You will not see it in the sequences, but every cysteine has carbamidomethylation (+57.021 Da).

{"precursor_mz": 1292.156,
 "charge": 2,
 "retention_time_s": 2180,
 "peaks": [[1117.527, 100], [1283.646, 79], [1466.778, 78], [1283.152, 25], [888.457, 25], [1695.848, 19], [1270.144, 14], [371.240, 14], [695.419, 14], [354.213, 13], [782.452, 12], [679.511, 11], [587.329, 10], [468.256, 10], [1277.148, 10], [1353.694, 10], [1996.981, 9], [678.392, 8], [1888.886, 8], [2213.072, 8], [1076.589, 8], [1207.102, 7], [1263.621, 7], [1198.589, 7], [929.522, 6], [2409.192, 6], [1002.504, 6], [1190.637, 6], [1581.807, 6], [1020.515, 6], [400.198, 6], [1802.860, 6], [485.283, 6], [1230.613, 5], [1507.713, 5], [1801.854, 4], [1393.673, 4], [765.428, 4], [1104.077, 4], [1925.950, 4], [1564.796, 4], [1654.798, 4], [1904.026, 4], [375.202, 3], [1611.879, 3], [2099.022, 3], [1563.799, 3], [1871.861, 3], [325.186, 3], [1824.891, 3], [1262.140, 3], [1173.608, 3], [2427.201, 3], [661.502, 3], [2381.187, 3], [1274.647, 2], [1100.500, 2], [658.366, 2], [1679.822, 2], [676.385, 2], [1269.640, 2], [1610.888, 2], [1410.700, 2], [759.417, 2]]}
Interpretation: GLPYRATENDIYNFFSPLNPVR
How sure: confident
Other contenders: none close
Modified residues: none
Calculated monoisotopic mass: 2582.2918 Da
Explained intensity: 86%
Bonds covered: 16 of 21
Source protein: Heterogeneous nuclear ribonucleoprotein H (HNRNPH1, P31943)
Protein's organism: Homo sapiens
Observed mass: 2582.297 Da
Residues whose order the peaks leave open: G1-L2, P3-R5, P17-L18, P20-V21
Peak assignments:
internal PLN: 325.186
y3-NH3: 354.213
y3: 371.240
y4-NH3: 468.256
y4: 485.283
b5: 587.329
b6: 658.366
y6-NH3: 678.392
y6: 695.419
b7: 759.417
y7-NH3: 765.428
y7: 782.452
b8: 888.457
y8: 929.522
b9: 1002.504
y9: 1076.589
b10-NH3: 1100.500
b10: 1117.527
y10-NH3: 1173.608
y10: 1190.637
y20-NH3++: 1198.589
y20++: 1207.102
b11: 1230.613
precursor-H2O++: 1283.152
precursor-NH3++: 1283.646
y11: 1353.694
b12: 1393.673
y12: 1466.778
b13: 1507.713
y13-H2O: 1563.799
y13-H2O 13C: 1564.796
y13: 1581.807
b14: 1654.798
y14: 1695.848
b15: 1801.854
b15 13C: 1802.860
y15: 1824.891
b16-NH3: 1871.861
b16: 1888.886
y16: 1925.950
y17: 1996.981
b18: 2099.022
b19: 2213.072
a21: 2381.187
b21: 2409.192

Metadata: Material from Homo sapiens was analysed. Sample conditions: strain: HEK293T; material: cells; treatment: control immunoprecipitation. Proteins were cut into peptides with trypsin. The fragmentation method was HCD.